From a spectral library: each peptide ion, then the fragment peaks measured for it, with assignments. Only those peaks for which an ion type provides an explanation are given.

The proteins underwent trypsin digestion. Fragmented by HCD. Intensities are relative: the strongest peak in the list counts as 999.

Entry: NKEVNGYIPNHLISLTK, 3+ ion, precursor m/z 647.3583
110.071	116	immonium H
129.102	469	y1-18
130.086	99	y1-17
136.075	430	immonium Y
147.112	265	y1
226.118	204	b2-17
243.142	173	b2
248.160	208	y2
314.207	148	int. LIS
354.177	105	b3-18
372.186	161	b3
503.288	136	y9-17^2
511.804	495	y9^2
561.359	113	y5
674.443	190	y6
805.388	272	b7
849.453	130	y15^2
918.466	215	b8
1022.599	999	y9
Match probability: 99%